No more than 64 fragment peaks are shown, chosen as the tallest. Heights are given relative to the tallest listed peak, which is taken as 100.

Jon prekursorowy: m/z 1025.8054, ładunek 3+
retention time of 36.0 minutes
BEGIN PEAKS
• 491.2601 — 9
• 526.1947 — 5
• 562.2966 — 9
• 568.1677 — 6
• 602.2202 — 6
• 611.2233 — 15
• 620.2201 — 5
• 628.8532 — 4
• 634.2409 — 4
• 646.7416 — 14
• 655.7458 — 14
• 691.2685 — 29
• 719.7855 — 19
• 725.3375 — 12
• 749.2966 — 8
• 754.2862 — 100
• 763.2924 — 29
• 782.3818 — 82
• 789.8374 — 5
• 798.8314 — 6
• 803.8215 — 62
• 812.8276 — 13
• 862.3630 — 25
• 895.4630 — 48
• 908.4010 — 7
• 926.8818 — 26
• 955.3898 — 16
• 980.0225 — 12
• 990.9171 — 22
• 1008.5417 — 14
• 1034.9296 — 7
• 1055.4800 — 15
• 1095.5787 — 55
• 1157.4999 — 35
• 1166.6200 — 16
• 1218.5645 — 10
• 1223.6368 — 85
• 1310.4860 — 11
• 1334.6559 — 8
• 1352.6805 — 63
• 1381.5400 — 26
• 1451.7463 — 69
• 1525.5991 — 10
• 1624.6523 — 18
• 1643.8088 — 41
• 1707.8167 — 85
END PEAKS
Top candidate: [Formyl]-DDDGHGTHTSSTAAGSVVEGASLLGYASGTAR
Certainty: 50%
Alternatives: other, probability 50%
Observed mass: 3074.394 Da
Interpreted peaks: 491.2601 = y_5, 526.1947 = b_10^2, 562.2966 = y_6, 568.1677 = b_5, 611.2233 = b_12-18^2, 620.2201 = b_12^2, 646.7416 = b_13-18^2, 655.7458 = b_13^2, 691.2685 = b_14^2, 719.7855 = b_15^2, 754.2862 = b_16-18^2, 763.2924 = b_16^2, 782.3818 = y_8, 803.8215 = b_17-18^2, 812.8276 = b_17^2, 862.3630 = b_18^2, 895.4630 = y_9, 926.8818 = b_19^2, 955.3898 = b_20^2, 990.9171 = b_21^2, 1008.5417 = y_10, 1095.5787 = y_11, 1166.6200 = y_12, 1223.6368 = y_13, 1310.4860 = b_13, 1334.6559 = y_14-18, 1352.6805 = y_14, 1381.5400 = b_14, 1451.7463 = y_15, 1525.5991 = b_16, 1624.6523 = b_17

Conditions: The specimen is from Arabidopsis thaliana. The sample: material: rosette leaf, StrepTactin affinity eluate. The sample was digested using trypsin. MS/MS acquired on Q Exactive.